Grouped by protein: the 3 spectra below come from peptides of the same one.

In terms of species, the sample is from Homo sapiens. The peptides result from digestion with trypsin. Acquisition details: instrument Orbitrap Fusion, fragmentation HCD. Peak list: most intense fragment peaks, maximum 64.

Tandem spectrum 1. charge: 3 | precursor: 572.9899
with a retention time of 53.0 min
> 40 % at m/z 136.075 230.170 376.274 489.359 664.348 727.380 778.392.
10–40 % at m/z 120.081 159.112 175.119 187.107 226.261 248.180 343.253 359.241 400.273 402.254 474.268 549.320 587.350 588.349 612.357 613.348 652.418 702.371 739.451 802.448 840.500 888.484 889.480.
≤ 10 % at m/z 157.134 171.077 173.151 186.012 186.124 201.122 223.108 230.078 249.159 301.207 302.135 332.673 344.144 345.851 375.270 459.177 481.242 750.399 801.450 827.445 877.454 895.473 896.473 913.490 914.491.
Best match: (tmt)-ATFDNVTSYLK(tmt)
Estimated confidence: secure, 99%
What each peak is: {"y(1)": 376.27, "y(2)": 489.36, "y(3)": 652.42, "y(4)": 739.45, "y(5)": 840.50, "b(1)": 301.21, "b(2)": 402.25, "b(3)": 549.32, "b(4)": 664.35, "b(5)": 778.39, "b(6)": 877.45, "a(5)": 750.40, "int. VT": 201.12, "int. DN": 230.08, "immonium F": 120.08, "immonium Y": 136.08, "intact tag": 230.17}

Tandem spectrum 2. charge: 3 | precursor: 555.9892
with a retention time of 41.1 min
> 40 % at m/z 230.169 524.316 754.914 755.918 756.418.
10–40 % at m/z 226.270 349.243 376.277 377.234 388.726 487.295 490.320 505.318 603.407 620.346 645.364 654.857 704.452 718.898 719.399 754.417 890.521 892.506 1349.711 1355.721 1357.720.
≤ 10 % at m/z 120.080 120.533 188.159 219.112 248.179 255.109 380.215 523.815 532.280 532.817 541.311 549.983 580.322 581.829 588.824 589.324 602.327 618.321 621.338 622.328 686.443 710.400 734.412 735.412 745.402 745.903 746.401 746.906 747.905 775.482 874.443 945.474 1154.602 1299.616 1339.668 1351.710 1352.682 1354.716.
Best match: (tmt)-FILTADRDEK(tmt)
Estimated confidence: secure, 99%
What each peak is: {"y(1)": 376.28, "y(2)": 505.32, "y(3)": 620.35, "y(4)++": 388.73, "y(7)++": 532.28, "y(8)++": 588.82, "y(9)++": 645.36, "b(1)": 377.23, "b(2)": 490.32, "b(3)": 603.41, "b(4)": 704.45, "b(5)": 775.48, "b(6)": 890.52, "b(7)++": 523.82, "y(3)-H2O": 602.33, "y(4)-NH3++": 380.22, "y(5)-NH3": 874.44, "y(6)-NH3": 945.47, "y(8)-NH3++": 580.32, "b(4)-H2O": 686.44, "a(1)": 349.24, "precursor-H2O+++": 549.98, "immonium F": 120.08, "intact tag": 230.17}

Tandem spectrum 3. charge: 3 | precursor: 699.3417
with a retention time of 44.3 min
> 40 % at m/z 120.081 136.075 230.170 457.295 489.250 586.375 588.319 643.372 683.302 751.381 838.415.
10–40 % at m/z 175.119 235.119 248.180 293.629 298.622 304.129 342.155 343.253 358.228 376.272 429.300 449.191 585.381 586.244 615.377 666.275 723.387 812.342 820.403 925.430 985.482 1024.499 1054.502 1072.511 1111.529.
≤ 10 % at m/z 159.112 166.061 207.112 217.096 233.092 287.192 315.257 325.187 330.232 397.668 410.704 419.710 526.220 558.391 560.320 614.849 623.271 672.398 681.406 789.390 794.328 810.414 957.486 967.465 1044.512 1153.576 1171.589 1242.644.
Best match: (tmt)-SGDVYSFSVLEPHGC(cam)GR
Estimated confidence: secure, 99%
What each peak is: {"y(1)": 175.12, "y(4)": 449.19, "y(5)++": 293.63, "y(6)": 683.30, "y(6)++": 342.16, "y(7)": 812.34, "y(8)": 925.43, "y(9)": 1024.50, "y(10)": 1111.53, "b(3)": 489.25, "b(4)": 588.32, "b(5)": 751.38, "b(6)": 838.42, "b(7)": 985.48, "b(8)": 1072.51, "b(9)": 1171.59, "y(6)-NH3": 666.28, "y(7)-H2O": 794.33, "y(7)-H2O++": 397.67, "b(6)-H2O": 820.40, "b(7)-H2O": 967.47, "b(8)-H2O": 1054.50, "b(9)-H2O": 1153.58, "a(4)": 560.32, "a(5)": 723.39, "a(6)": 810.41, "a(7)": 957.49, "a(8)": 1044.51, "int. PH": 235.12, "immonium F": 120.08, "immonium Y": 136.08, "intact tag": 230.17}

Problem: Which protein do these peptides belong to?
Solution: tRNA (guanine-N(7)-)-methyltransferase non-catalytic subunit WDR4 (WDR4, P57081).

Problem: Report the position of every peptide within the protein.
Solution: SGDVYSFSVLEPHGCGR (123-139), FILTADRDEK (159-168), ATFDNVTSYLK (363-373).

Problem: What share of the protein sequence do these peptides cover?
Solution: The peptides cover 38 of the 412 residues, i.e. 9%.